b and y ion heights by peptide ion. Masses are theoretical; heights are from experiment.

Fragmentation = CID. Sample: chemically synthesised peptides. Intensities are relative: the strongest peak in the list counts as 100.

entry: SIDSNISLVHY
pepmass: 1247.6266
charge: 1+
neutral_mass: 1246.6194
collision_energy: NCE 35
mz: [403.18,418.21,517.23,531.29,618.32,630.31,717.34,731.41,830.43,845.45,929.49,932.48,1047.51,1066.55,1160.59]
intensity: [1,7,3,6,19,10,4,5,9,3,27,41,9,100,1]
label: ["b4","y3","b5","y4","y5","b6","b7","y6","b8","y7","b9","y8","y9","b10","y10"]

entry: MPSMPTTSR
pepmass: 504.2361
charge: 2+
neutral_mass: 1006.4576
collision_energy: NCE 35
mz: [175.12,229.10,262.15,281.15,316.13,346.67,363.20,390.19,438.72,447.17,464.25,544.23,561.30,645.27,692.34,746.32,779.37,833.35,876.42]
intensity: [2,10,1,15,14,2,2,3,87,25,8,1,100,2,15,1,40,1,31]
label: ["y1","b2","y2","y5^2","b3","y6^2","y3","y7^2","y8^2","b4","y4","b5","y5","b6","y6","b7","y7","b8","y8"]

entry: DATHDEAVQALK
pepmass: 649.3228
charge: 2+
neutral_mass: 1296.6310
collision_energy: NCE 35
mz: [187.07,260.20,288.12,315.20,331.23,335.13,420.18,425.18,437.24,459.29,484.21,505.77,519.73,540.20,556.29,558.36,576.27,591.81,629.40,669.25,740.28,758.44,839.35,873.47,967.41,1010.53,1038.45,1111.57,1151.53]
intensity: [1,7,4,1,10,1,3,13,1,18,10,100,15,22,63,14,4,40,20,11,15,32,23,83,13,28,27,2,16]
label: ["b2","y2","b3","y6^2","y3","b6^2","b8^2","b4","y8^2","y4","b9^2","y9^2","b10^2","b5","y10^2","y5","b11^2","y11^2","y6","b6","b7","y7","b8","y8","b9","y9","b10","y10","b11"]

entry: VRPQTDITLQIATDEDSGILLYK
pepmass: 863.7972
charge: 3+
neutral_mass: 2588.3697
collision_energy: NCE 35
mz: [256.18,310.18,353.23,353.73,423.26,456.25,481.29,512.79,519.28,536.34,576.79,576.82,582.34,627.32,633.36,649.43,662.84,668.88,697.36,706.45,719.38,719.41,776.92,783.41,793.48,810.45,839.95,841.44,898.95,908.51,911.49,942.47,970.98,1004.53,1024.58,1027.52,1037.55,1084.07,1119.08,1140.61,1152.58,1152.64,1167.61,1222.14,1245.66,1253.63,1265.72,1324.66,1336.76,1437.75,1437.81,1552.83,1565.81,1678.89]
intensity: [1,16,2,2,17,3,1,4,1,29,17,17,1,6,43,5,9,37,5,14,26,26,30,5,15,17,4,29,13,16,4,24,3,1,9,31,17,28,3,100,31,31,6,45,1,29,9,19,3,7,7,1,1,1]
label: ["b2","y2","b3","y6^2","y3","b8^2","b4","b9^2","y9^2","y4","y10^2","b10^2","b5","y11^2","b11^2","y5","y12^2","b12^2","b6","y6","y13^2","b13^2","b14^2","y14^2","y7","b7","y15^2","b15^2","b16^2","y8","b8","b17^2","b18^2","y18^2","b9","b19^2","y9","b20^2","y20^2","b21^2","y10","b10","y21^2","b22^2","y22^2","y11","b11","y12","b12","y13","b13","b14","y14","y15"]

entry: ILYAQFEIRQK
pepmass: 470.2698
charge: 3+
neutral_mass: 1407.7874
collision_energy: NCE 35
mz: [147.11,227.18,272.68,275.17,337.20,390.24,410.74,431.27,461.28,474.77,510.29,544.36,567.82,589.33,591.82,631.85,648.36,673.40,736.40,820.47,865.45,948.53,978.53,1019.56,1134.63]
intensity: [1,7,1,1,1,1,1,1,1,1,5,1,1,1,100,1,12,1,1,1,1,1,1,1,1]
label: ["y1","b2","y4^2","y2","y5^2","b3","y6^2","y3","b4","y7^2","y8^2","y4","b9^2","b5","y9^2","b10^2","y10^2","y5","b6","y6","b7","y7","b8","y8","b9"]

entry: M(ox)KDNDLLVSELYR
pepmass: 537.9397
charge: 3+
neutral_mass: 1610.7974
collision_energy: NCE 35
mz: [175.12,196.09,226.14,253.11,276.14,290.66,310.62,334.17,338.18,367.16,383.71,391.16,423.70,440.25,451.27,473.24,496.79,505.21,516.76,554.31,580.31,581.28,611.33,620.23,637.82,667.34,719.35,732.89,733.32,766.41,846.40,879.49,945.47,992.58,1032.50,1161.55,1274.63]
intensity: [2,1,1,1,1,1,1,8,27,9,39,3,58,16,23,100,1,1,34,1,19,33,1,4,49,84,14,1,23,44,30,7,5,1,1,1,1]
label: ["y1","b3^2","y3^2","b4^2","b2","y4^2","b5^2","y5^2","y2","b6^2","y6^2","b3","b7^2","y7^2","y3","b8^2","y8^2","b4","b9^2","y9^2","y4","b10^2","y10^2","b5","b11^2","y5","b12^2","y12^2","b6","y6","b7","y7","b8","y8","b9","b10","b11"]

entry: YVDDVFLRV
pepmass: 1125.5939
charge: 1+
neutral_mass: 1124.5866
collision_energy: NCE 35
mz: [378.17,387.27,493.19,534.34,592.26,633.41,739.33,748.44,852.41,863.46,962.53,1008.51]
intensity: [1,1,5,31,3,96,3,100,3,5,1,30]
label: ["b3","y3","b4","y4","b5","y5","b6","y6","b7","y7","y8","b8"]

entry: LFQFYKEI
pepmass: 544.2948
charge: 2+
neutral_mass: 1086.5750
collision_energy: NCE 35
mz: [261.14,261.16,350.19,389.22,389.24,414.22,414.23,478.75,487.75,536.29,552.30,699.35,699.37,827.43,827.45,956.49,974.50]
intensity: [45,45,1,51,51,34,34,32,8,26,17,94,94,100,100,44,6]
label: ["y2","b2","y5^2","b3","y3","y6^2","b6^2","b7^2","y7^2","b4","y4","b5","y5","y6","b6","b7","y7"]

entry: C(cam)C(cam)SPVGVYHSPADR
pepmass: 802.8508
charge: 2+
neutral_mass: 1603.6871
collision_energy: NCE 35
mz: [290.15,321.07,361.18,408.10,423.20,458.24,501.24,505.15,545.27,574.24,599.30,604.22,642.82,658.28,661.24,682.33,722.84,760.31,845.39,923.38,944.46,1001.48,1060.43,1100.55,1147.47,1197.60,1244.52,1284.63,1315.56,1430.58]
intensity: [4,9,6,20,16,38,12,3,59,5,41,13,21,11,8,39,11,40,100,15,12,57,41,8,40,49,3,21,4,19]
label: ["y2","b2","y3","b3","y7^2","y4","y9^2","b4","y5","b10^2","y11^2","b5","y12^2","b12^2","b6","y6","y13^2","b7","y7","b8","y8","y9","b9","y10","b10","y11","b11","y12","b12","b13"]

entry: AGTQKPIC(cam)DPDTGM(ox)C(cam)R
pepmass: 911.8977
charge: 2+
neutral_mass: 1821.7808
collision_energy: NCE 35
mz: [358.17,486.23,486.27,564.20,583.32,592.27,640.25,642.80,669.27,696.40,733.32,744.83,755.28,797.34,824.84,852.33,856.43,876.38,967.36,971.46,1068.51,1127.39,1183.54,1240.48,1284.59,1337.53,1465.62]
intensity: [3,14,14,2,1,2,41,2,2,6,2,5,9,1,3,100,6,17,3,72,1,6,35,2,2,51,5]
label: ["b4","b9^2","b5","y9^2","b6","b11^2","y5","b12^2","y11^2","b7","y12^2","b14^2","y6","y13^2","b15^2","y7","b8","y15^2","y8","b9","b10","y9","b11","y10","b12","y11","y12"]

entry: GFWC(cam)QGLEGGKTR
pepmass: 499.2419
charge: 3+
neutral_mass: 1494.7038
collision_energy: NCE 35
mz: [175.12,202.63,205.10,231.15,259.66,276.17,324.18,380.72,391.18,404.26,409.23,461.28,473.26,518.30,551.21,553.27,646.31,661.30,679.27,736.29,760.43,817.45,849.37,945.51,978.41,1092.46]
intensity: [1,1,9,1,1,1,2,2,7,1,10,6,17,2,3,48,100,1,7,2,1,1,1,1,1,1]
label: ["y1","y3^2","b2","y4^2","y5^2","y2","y6^2","y7^2","b3","y3","y8^2","y4","y9^2","y5","b4","y10^2","y11^2","b12^2","b5","b6","y7","y8","b7","y9","b8","b10"]

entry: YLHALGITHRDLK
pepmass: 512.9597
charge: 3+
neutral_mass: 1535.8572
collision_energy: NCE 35
mz: [147.11,188.12,207.61,243.13,260.20,266.17,277.15,328.18,334.70,375.22,384.72,385.22,414.21,435.25,470.27,485.25,503.78,526.81,531.32,562.33,581.83,598.33,630.86,639.34,655.36,668.38,687.40,695.88,768.44,769.43,869.49,882.52,939.54,1006.55,1052.62,1123.66,1260.72]
intensity: [1,1,1,1,26,1,4,1,1,1,1,1,7,1,5,4,5,3,1,13,1,3,33,100,1,1,4,5,2,2,1,1,1,1,1,1,1]
label: ["y1","y3^2","b3^2","b4^2","y2","y4^2","b2","b6^2","y5^2","y3","b7^2","y6^2","b3","b8^2","y8^2","b4","b9^2","y9^2","y4","y10^2","b10^2","b5","y11^2","b11^2","b6","y5","y12^2","b12^2","b7","y6","b8","y7","y8","b9","y9","y10","y11"]

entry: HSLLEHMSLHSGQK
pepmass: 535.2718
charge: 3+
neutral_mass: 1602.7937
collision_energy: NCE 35
mz: [166.60,225.10,226.14,275.17,278.65,332.19,335.19,338.18,359.19,378.70,419.22,424.71,444.22,451.27,468.22,512.75,524.77,556.28,577.27,580.31,593.30,633.82,636.81,665.32,669.37,690.36,717.37,729.35,733.87,756.40,848.41,887.44,935.44,1024.50,1048.52,1153.54,1185.58]
intensity: [1,13,1,2,2,6,1,3,61,3,20,26,29,6,27,40,10,25,4,38,18,13,9,8,25,51,24,55,100,73,3,27,1,3,5,1,1]
label: ["y3^2","b2","b4^2","y2","y5^2","y3","y6^2","b3","b6^2","y7^2","y4","b7^2","y8^2","b4","b8^2","y9^2","b9^2","y5","y10^2","b5","b10^2","y11^2","b11^2","b12^2","y6","y12^2","b6","b13^2","y13^2","y7","b7","y8","b8","y9","b9","y10","b10"]

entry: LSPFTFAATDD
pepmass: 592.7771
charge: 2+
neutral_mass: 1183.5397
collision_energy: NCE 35
mz: [201.12,249.07,298.18,350.12,421.16,445.24,492.19,546.29,639.26,693.36,740.31,764.40,835.43,887.38,936.48,984.43,1051.51,1071.46]
intensity: [1,7,1,21,47,10,89,19,27,100,33,63,38,1,8,1,4,1]
label: ["b2","y2","b3","y3","y4","b4","y5","b5","y6","b6","y7","b7","b8","y8","b9","y9","b10","y10"]